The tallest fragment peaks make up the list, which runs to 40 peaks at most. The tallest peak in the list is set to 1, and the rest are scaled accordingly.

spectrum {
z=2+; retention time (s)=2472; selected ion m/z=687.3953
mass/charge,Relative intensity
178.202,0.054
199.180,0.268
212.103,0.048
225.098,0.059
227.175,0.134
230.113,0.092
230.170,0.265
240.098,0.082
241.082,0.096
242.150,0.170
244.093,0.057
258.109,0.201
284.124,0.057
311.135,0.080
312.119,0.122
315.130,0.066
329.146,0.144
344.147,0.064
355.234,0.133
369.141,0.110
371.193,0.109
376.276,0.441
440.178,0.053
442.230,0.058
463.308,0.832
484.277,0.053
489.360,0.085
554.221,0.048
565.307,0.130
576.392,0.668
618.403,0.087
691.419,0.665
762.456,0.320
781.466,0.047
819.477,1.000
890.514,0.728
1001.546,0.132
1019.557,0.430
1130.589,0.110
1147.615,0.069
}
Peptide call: ILQEAGADISK(+229.16) [firm]
Formula: C57[13C]4H105N14[15N]O20
Precursor error: -0.3 ppm
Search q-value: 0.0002
Measured neutral mass: 1372.776 Da
Stretches of unproven order: none
Matched peaks: a2 (199.180), b2 (227.175), internal-QE-CO (230.113), intact tag (230.170), internal-QE-H2O (240.098), internal-LQ (242.150), internal-GAD (244.093), internal-QE (258.109), internal-QEA-H2O (311.135), internal-AGAD (315.130), internal-QEA (329.146), b3 (355.234), internal-LQE (371.193), y1 (376.276), internal-LQEA (442.230), y2 (463.308), b4 (484.277), y9-H2O^2+ (565.307), y3 (576.392), y4 (691.419), y5 (762.456), y6 (819.477), y7 (890.514), y8-H2O (1001.546), y8 (1019.557), y9-NH3 (1130.589), y9 (1147.615)

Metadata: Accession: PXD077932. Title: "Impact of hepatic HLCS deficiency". Biological source: Mus musculus. The sample: run type: fraction series; material: liver; genotype: Hlcs floxed; time: 24 h fasted; tmt mix: eGFP-injected control and iCre-injected Hlcs liver knockout; fraction: 18. The digestion used trypsin. Acquisition details: instrument Orbitrap Fusion Lumos, fragmentation HCD.